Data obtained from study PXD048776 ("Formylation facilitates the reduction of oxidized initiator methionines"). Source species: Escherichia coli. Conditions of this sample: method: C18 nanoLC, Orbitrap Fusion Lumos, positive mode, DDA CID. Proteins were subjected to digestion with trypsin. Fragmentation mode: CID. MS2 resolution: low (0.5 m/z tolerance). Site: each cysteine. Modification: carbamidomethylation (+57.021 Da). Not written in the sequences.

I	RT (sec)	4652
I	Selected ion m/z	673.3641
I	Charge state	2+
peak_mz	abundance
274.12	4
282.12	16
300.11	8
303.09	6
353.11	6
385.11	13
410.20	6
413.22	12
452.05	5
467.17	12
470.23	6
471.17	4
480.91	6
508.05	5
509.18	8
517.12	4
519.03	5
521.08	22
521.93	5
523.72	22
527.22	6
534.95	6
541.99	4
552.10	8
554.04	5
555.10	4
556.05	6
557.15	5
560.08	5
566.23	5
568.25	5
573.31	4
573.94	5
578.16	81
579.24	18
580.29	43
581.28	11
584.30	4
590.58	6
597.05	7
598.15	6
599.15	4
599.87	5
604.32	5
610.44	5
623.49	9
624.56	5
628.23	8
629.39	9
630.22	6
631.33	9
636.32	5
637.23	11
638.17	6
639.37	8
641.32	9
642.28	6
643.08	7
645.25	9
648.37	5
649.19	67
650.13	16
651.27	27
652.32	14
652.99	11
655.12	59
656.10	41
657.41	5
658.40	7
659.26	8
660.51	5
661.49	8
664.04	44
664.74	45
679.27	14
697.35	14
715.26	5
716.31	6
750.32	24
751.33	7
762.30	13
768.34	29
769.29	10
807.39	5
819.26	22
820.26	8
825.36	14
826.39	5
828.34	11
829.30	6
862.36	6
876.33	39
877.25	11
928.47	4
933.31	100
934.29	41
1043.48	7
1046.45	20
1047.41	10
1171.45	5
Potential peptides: {"VSILGGGLAGW(+31.99)QR": "probable"}
Mods: dioxidation on W11
Elemental formula: C59H96N18O18
Calculated monoisotopic mass: 1344.7150 Da
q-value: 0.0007
From protein: 3-mercaptopyruvate sulfurtransferase (sseA, P58388)
Position in protein: 116-128
Observed mass: 1344.714 Da
Residues the ladder does not order: V1-S2
What each peak is:
- 303.09: y2
- 521.08: y3
- 578.16: y4
- 649.19: y5
- 762.30: y6
- 819.26: y7
- 876.33: y8
- 933.31: y9
- 467.17: y9++
- 1046.45: y10
- 523.72: y10++
- 580.29: y11++
- 300.11: b3
- 413.22: b4
- 470.23: b5
- 527.22: b6
- 584.30: b7
- 697.35: b8
- 768.34: b9
- 825.36: b10
- 1043.48: b11
- 1171.45: b12
- 282.12: b3-H2O
- 509.18: b6-H2O
- 566.23: b7-H2O
- 679.27: b8-H2O
- 750.32: b9-H2O
- 807.39: b10-H2O
- 385.11: a4
- 664.74: prec-H2O++
- 521.93: y3 isotope
- 579.24: y4 isotope
- 650.13: y5 isotope
- 751.33: b9-H2O isotope
- 769.29: b9 isotope
- 820.26: y7 isotope
- 826.39: b10 isotope
- 877.25: y8 isotope
- 934.29: y9 isotope
- 1047.41: y10 isotope